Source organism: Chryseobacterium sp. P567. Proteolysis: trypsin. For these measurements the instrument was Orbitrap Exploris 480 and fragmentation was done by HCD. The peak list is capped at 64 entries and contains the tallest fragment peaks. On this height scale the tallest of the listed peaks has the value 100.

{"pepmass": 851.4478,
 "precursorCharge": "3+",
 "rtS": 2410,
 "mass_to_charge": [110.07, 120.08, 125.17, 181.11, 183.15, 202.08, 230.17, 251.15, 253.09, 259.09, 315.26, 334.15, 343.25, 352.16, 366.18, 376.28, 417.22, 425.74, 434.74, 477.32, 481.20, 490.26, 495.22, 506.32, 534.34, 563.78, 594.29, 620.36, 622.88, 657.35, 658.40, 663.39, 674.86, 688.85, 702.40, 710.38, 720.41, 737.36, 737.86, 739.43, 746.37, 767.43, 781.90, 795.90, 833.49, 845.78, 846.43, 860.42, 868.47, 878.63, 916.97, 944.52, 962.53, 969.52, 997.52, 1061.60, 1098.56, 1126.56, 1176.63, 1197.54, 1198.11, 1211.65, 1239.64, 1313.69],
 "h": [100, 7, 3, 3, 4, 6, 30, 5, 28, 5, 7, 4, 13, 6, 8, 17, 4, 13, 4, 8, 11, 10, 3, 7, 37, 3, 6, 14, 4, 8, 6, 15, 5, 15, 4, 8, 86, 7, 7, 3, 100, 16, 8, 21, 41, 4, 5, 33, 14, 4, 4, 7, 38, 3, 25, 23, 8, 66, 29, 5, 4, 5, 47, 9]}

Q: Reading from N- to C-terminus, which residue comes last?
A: The residue is lysine (K).

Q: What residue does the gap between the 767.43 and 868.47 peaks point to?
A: The gap comes to 101.04. The residue that fits is threonine (T), residue mass 101.05.

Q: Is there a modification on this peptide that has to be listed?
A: Yes, it bears a TMT 6/10/11-plex tag on the N-terminus and a TMT 6/10/11-plex tag on K18.

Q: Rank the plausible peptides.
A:
- [+229.1629]-IYNFTEELHDVEIGEGTK[+229.1629] - 99%

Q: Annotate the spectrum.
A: {"376.28": "y1", "477.32": "y2", "534.34": "y3", "663.39": "y4", "720.41": "y5", "833.49": "y6", "962.53": "y7", "1061.60": "y8", "1176.63": "y9", "1313.69": "y10", "657.35": "y10(2+)", "343.25": "b1", "506.32": "b2", "620.36": "b3", "767.43": "b4", "868.47": "b5", "997.52": "b6", "1126.56": "b7", "1239.64": "b8", "688.85": "b9(2+)", "746.37": "b10(2+)", "795.90": "b11(2+)", "860.42": "b12(2+)", "916.97": "b13(2+)", "702.40": "y5-H2O", "944.52": "y7-H2O", "737.36": "b10-H2O(2+)", "315.26": "a1", "739.43": "a4", "969.52": "a6", "1098.56": "a7", "1211.65": "a8", "845.78": "prec-NH3(3+)", "251.15": "LH internal", "253.09": "HD internal", "259.09": "EE internal", "352.16": "HDV internal", "366.18": "LHD internal", "481.20": "HDVE internal", "495.22": "ELHD internal", "110.07": "Imm-H", "120.08": "Imm-F", "230.17": "whole tag", "737.86": "b10-H2O(2+) M+1"}

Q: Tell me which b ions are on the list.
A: b1, b2, b3, b4, b5, b6, b7, b8, b9, b10, b11, b12 and b13.

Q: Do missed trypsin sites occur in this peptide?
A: It has none.

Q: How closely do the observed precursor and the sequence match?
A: m/z calculated: 851.4477. Resulting error: +0.2 ppm.

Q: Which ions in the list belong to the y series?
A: y1, y2, y3, y4, y5, y6, y7, y8, y9 and y10.